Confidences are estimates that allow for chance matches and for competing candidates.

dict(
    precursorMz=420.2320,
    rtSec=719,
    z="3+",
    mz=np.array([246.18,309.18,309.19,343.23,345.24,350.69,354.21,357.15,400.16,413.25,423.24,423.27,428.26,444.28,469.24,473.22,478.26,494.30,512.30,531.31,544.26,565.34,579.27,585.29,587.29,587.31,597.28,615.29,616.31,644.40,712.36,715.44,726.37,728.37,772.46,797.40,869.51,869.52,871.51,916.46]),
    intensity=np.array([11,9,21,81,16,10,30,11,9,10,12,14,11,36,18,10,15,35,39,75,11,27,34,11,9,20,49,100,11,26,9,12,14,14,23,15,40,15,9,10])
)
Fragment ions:
y2 246.18
y3 343.23
y4 444.28
y5 531.31
y6 644.40
y7 715.44
y8 772.46
y9 869.51
b5 544.26
b6 615.29
b7 728.37
b9 916.46
b6-H2O 597.28
b8-H2O 797.40
internal KPGA 354.21
First choice: [+43.0058]-MSKPGAISTPVK
Reliability: 0.80
Other candidates: something else (confidence 0.20)
Observed mass: 1257.674 Da

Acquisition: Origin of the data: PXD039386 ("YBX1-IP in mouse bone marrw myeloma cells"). The biological material was derived from Mus musculus. The sample: material: bone marrow myeloma cells; treatment: immunoprecipitation with anti-YBX1 antibody; extract: YBX1 immunoprecipitate, in-gel trypsin digest. The enzyme used for digestion was trypsin. The mass spectrometer used was Q Exactive HF, with CID as the fragmentation method.